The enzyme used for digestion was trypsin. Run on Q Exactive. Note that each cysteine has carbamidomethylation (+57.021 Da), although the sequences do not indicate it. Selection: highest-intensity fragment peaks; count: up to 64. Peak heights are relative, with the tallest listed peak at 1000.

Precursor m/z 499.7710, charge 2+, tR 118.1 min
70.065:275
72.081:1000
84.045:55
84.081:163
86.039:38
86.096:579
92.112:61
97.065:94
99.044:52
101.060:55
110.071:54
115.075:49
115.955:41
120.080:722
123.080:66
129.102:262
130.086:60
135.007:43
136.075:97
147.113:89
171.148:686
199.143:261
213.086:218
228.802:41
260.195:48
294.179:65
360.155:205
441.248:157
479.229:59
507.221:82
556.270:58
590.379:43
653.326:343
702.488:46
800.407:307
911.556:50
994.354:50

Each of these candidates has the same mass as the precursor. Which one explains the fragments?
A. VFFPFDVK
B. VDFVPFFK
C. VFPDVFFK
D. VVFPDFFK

Choose D, VVFPDFFK.

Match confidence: secure
Matched peaks: 70.07 is imm P | 72.08 is imm V | 84.08 is imm K-NH3 | 120.08 is imm F | 129.10 is y1-H2O | 130.09 is y1-NH3 | 147.11 is y1 | 171.15 is a2 | 199.14 is b2 | 213.09 is PD internal | 294.18 is y2 | 360.16 is FPD internal | 441.25 is y3 | 507.22 is FPDF internal | 556.27 is y4 | 653.33 is y5 | 800.41 is y6